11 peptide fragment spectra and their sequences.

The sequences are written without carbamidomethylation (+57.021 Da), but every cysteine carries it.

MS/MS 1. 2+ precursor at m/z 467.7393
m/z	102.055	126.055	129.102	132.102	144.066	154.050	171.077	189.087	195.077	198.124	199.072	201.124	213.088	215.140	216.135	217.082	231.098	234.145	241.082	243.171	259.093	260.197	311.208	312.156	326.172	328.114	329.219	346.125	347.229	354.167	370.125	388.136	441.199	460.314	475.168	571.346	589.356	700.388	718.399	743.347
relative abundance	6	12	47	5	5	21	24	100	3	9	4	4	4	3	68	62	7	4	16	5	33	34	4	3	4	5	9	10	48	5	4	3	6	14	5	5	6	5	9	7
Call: SEEEISKL, confident, 99%
Formula: C39H67N9O17 | Theoretical neutral mass: 933.4655 Da | Protein match: Malate dehydrogenase, mitochondrial (mdh-2, O02640) | Protein positions: 223-230 | Organism: Caenorhabditis elegans
Annotated peaks:
  132.102 y1
  260.197 y2
  347.229 y3
  460.314 y4
  589.356 y5
  718.399 y6
  217.082 b2
  346.125 b3
  475.168 b4
  243.171 y2-NH3
  329.219 y3-H2O
  571.346 y5-H2O
  700.388 y6-H2O
  199.072 b2-H2O
  328.114 b3-H2O
  189.087 a2
  198.124 internal SK-H2O
  201.124 internal IS
  216.135 internal SK
  231.098 internal EE-CO
  241.082 internal EE-H2O
  259.093 internal EE
  370.125 internal EEE-H2O
  388.136 internal EEE
  102.055 immonium E

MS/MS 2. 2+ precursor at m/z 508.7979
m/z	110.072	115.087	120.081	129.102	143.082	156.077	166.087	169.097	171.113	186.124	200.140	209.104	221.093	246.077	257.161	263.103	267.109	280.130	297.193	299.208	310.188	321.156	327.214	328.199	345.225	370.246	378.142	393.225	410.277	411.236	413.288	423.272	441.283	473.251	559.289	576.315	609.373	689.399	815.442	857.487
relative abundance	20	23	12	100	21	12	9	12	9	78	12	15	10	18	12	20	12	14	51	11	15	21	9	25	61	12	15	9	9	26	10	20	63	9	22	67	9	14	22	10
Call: AAGKIPAKNF, confident, 99%
Formula: C47H77N13O12 | Theoretical neutral mass: 1015.5815 Da | Protein match: Malate dehydrogenase, cytoplasmic (mdh-1, Q9UAV5) | Protein positions: 144-153 | Organism: Caenorhabditis elegans
Annotated peaks:
  166.087 y1
  280.130 y2
  576.315 y5
  689.399 y6
  143.082 b2
  328.199 b4
  441.283 b5
  609.373 b7
  263.103 y2-NH3
  559.289 y5-NH3
  857.487 y8-NH3
  310.188 b4-H2O
  423.272 b5-H2O
  115.087 a2
  413.288 a5
  257.161 internal AGK
  297.193 internal PAK
  299.208 internal GKI
  370.246 internal AGKI
  410.277 internal KIPA
  411.236 internal PAKN
  120.081 immonium F

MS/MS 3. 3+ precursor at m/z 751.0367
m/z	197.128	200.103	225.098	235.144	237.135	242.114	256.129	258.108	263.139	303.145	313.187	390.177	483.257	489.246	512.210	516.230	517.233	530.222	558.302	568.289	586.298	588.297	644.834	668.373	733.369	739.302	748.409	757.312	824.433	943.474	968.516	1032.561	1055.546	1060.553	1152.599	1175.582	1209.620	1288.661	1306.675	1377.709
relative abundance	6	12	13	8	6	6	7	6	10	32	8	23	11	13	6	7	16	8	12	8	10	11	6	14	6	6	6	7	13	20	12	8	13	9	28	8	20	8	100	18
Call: AAGSGGEASSVAPGPSGSGVGKHVDL, probable, 90%
Formula: C93H151N29O36 | Theoretical neutral mass: 2250.0877 Da | Protein match: Replication termination factor 2 (tads-1, O02209) | Protein positions: 211-236 | Organism: Caenorhabditis elegans
Annotated peaks:
  483.257 y4
  668.373 y6
  968.516 y10
  1055.546 y11
  1152.599 y12
  1209.620 y13
  1306.675 y14
  1377.709 y15
  200.103 b3
  530.222 b7
  568.289 y12-NH3++
  1288.661 y14-H2O
  644.834 y14-H2O++
  512.210 b7-H2O
  757.312 b10-H2O
  237.135 internal HV
  242.114 internal GPS
  258.108 internal GEA

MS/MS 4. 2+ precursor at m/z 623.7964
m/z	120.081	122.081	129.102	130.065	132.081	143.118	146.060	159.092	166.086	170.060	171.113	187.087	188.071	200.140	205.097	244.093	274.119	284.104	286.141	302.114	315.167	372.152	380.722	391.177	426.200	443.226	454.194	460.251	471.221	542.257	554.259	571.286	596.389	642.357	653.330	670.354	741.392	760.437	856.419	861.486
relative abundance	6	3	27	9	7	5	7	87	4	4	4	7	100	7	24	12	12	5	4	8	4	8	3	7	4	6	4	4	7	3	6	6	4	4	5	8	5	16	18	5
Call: AKDQQVADWW, confident, 99%
Formula: C57H79N15O17 | Theoretical neutral mass: 1245.5778 Da | Protein match: TspO/MBR family protein (tspo-1, C7FZU5) | Protein positions: 72-81 | Organism: Caenorhabditis elegans
Annotated peaks:
  205.097 y1
  391.177 y2
  200.140 b2
  315.167 b3
  443.226 b4
  571.286 b5
  670.354 b6
  741.392 b7
  856.419 b8
  187.087 y1-H2O
  426.200 b4-NH3
  554.259 b5-NH3
  653.330 b6-NH3
  642.357 a6
  143.118 internal VA-CO
  171.113 internal VA
  244.093 internal DQ
  274.119 internal DW-CO
  286.141 internal VAD
  302.114 internal DW
  372.152 internal DQQ
  471.221 internal DQQV
  159.092 immonium W

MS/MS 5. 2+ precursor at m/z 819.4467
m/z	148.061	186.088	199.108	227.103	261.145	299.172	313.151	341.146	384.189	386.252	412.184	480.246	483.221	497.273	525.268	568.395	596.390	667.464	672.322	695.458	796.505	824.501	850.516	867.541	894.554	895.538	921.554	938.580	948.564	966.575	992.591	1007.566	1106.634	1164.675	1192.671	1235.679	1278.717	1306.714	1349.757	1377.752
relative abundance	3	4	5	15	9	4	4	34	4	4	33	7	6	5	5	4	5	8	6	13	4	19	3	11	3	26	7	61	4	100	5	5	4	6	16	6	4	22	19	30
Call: RKTPLVEAAPENAIE, confident, 99%
Formula: C71H120N20O24 | Theoretical neutral mass: 1636.8784 Da | Protein match: Ribosome production factor 2 homolog (Y54E10A.10, Q9N3F0) | Protein positions: 283-297 | Organism: Caenorhabditis elegans
Annotated peaks:
  148.061 y1
  261.145 y2
  672.322 y6
  386.252 b3
  596.390 b5
  695.458 b6
  824.501 b7
  895.538 b8
  966.575 b9
  1192.671 b11
  1306.714 b12
  1377.752 b13
  948.564 b9-H2O
  568.395 a5
  667.464 a6
  796.505 a7
  867.541 a8
  938.580 a9
  1164.675 a11
  1278.717 a12
  1349.757 a13
  186.088 internal NA
  199.108 internal TP
  227.103 internal PE
  299.172 internal NAI
  341.146 internal PEN
  412.184 internal APEN
  525.268 internal PENAI

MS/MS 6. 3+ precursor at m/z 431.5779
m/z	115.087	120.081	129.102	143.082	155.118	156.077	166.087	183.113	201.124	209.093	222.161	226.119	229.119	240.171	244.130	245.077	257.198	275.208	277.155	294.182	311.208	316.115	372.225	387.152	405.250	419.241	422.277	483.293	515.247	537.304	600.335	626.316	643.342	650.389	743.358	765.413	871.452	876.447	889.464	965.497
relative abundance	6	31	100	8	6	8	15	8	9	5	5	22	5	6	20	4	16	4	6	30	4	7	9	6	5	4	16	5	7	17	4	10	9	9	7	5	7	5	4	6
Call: KKAAEDLDKKF, confident, 99%
Formula: C58H97N15O18 | Theoretical neutral mass: 1291.7136 Da | Protein match: Large ribosomal subunit protein mL46 (mrpl-46, C0VXV6) | Protein positions: 104-114 | Organism: Caenorhabditis elegans
Annotated peaks:
  166.087 y1
  294.182 y2
  422.277 y3
  537.304 y4
  650.389 y5
  765.413 y6
  965.497 y8
  257.198 b2
  129.102 b2++
  643.342 b6
  871.452 b8
  277.155 y2-NH3
  405.250 y3-NH3
  876.447 y7-H2O
  240.171 b2-NH3
  311.208 b3-NH3
  626.316 b6-NH3
  115.087 internal AA-CO
  143.082 internal AA
  201.124 internal DL-CO
  229.119 internal DL
  244.130 internal DK
  245.077 internal ED
  316.115 internal AED
  372.225 internal DKK
  387.152 internal AAED
  120.081 immonium F

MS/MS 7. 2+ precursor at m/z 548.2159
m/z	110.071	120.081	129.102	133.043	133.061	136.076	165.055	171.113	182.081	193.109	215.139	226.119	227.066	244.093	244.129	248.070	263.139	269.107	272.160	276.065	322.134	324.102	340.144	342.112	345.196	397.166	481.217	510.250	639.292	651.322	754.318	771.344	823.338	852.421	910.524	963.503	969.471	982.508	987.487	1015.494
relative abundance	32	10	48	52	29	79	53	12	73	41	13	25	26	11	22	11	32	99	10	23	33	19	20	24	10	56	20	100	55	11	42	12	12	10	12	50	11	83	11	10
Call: HMAGIEDCY, confident, 99%
Formula: C45H66N12O16S2 | Theoretical neutral mass: 1094.4161 Da | Protein match: Small ribosomal subunit protein uS5 (rps-2, P51403) | Protein positions: 211-219 | Organism: Caenorhabditis elegans
Annotated peaks:
  182.081 y1
  342.112 y2
  269.107 b2
  340.144 b3
  397.166 b4
  510.250 b5
  639.292 b6
  754.318 b7
  324.102 y2-H2O
  322.134 b3-H2O
  171.113 internal GI
  248.070 internal DC-CO
  276.065 internal DC
  110.071 immonium H
  133.043 immonium C(cam)
  136.076 immonium Y

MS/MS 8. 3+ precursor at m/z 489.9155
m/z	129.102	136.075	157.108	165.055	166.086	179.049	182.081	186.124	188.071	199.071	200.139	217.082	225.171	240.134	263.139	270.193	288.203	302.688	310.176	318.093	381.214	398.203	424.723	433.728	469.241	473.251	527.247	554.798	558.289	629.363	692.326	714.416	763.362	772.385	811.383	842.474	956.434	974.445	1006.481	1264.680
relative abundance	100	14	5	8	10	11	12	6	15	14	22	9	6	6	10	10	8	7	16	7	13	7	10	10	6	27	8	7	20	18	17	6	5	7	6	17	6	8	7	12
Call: AKKDDVDSDIAKY, confident, 99%
Formula: C63H102N16O24 | Theoretical neutral mass: 1466.7253 Da | Protein match: Calnexin (cnx-1, P34652) | Protein positions: 80-92 | Organism: Caenorhabditis elegans
Annotated peaks:
  182.081 y1
  310.176 y2
  381.214 y3
  811.383 y7
  200.139 b2
  558.289 b5
  772.385 b7
  974.445 b9
  956.434 b9-H2O
  318.093 internal DSD
  136.075 immonium Y

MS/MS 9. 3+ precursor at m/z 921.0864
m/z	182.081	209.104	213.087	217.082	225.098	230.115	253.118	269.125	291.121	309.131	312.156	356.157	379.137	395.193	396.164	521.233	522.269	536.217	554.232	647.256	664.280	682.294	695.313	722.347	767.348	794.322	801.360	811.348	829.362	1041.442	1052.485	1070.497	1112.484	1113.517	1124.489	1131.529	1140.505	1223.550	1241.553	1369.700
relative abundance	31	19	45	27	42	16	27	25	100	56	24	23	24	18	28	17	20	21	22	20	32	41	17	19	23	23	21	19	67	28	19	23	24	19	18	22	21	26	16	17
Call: GNHSGTQFPDVTHATVNKNGTETDAY, probable, 90%
Formula: C116H173N35O44 | Theoretical neutral mass: 2760.2376 Da | Protein match: Malate dehydrogenase, cytoplasmic (mdh-1, Q9UAV5) | Protein positions: 186-211 | Organism: Caenorhabditis elegans
Annotated peaks:
  182.081 y1
  253.118 y2
  1112.484 y10
  309.131 b3
  396.164 b4
  554.232 b6
  682.294 b7
  829.362 b8
  1041.442 b10
  1140.505 b11
  1241.553 b12
  291.121 b3-H2O
  379.137 b4-NH3
  536.217 b6-H2O
  664.280 b7-H2O
  811.348 b8-H2O
  1223.550 b12-H2O
  767.348 b15-NH3++
  801.360 a8
  209.104 internal HA
  213.087 internal PD
  217.082 internal TD
  225.098 internal HS
  230.115 internal TQ
  312.156 internal PDV

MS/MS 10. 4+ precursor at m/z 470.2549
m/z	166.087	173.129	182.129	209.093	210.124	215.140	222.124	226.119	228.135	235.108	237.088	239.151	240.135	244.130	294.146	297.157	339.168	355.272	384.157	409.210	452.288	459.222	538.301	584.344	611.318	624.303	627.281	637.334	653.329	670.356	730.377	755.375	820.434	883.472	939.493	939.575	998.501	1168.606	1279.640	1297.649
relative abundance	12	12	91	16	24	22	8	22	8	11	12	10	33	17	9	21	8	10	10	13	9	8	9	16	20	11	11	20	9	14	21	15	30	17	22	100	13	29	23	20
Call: KLINDSVEKQVSQKDF, probable, 90%
Formula: C82H136N22O28 | Theoretical neutral mass: 1876.9894 Da | Protein match: ATP synthase F(0) complex subunit B1, mitochondrial (asb-1, Q20053) | Protein positions: 269-284 | Organism: Caenorhabditis elegans
Annotated peaks:
  166.087 y1
  409.210 y3
  624.303 y5
  355.272 b3
  584.344 b5
  452.288 b4-NH3

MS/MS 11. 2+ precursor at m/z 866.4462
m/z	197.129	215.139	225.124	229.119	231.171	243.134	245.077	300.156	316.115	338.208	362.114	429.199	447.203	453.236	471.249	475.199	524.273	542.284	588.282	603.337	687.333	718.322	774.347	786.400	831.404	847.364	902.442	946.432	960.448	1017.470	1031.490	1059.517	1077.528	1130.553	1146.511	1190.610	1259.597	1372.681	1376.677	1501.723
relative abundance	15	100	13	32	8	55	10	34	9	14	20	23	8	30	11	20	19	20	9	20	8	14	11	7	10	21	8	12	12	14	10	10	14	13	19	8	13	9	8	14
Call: EIIDALCSNLKDEVL, confident, 99%
Formula: C74H126N18O27S | Theoretical neutral mass: 1730.8761 Da | Protein match: Small ribosomal subunit protein uS5 (rps-2, P51403) | Protein positions: 89-103 | Organism: Caenorhabditis elegans
Annotated peaks:
  231.171 y2
  603.337 y5
  1077.528 y9
  1190.610 y10
  1376.677 y12
  243.134 b2
  471.249 b4
  542.284 b5
  1372.681 b12
  1501.723 b13
  1059.517 y9-H2O
  225.124 b2-H2O
  338.208 b3-H2O
  453.236 b4-H2O
  524.273 b5-H2O
  215.139 a2
  229.119 internal ID
  245.077 internal DE
  300.156 internal IDA
  362.114 internal CSN
  475.199 internal LCSN

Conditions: In terms of species, the sample is from Caenorhabditis elegans. Digest: chymotrypsin.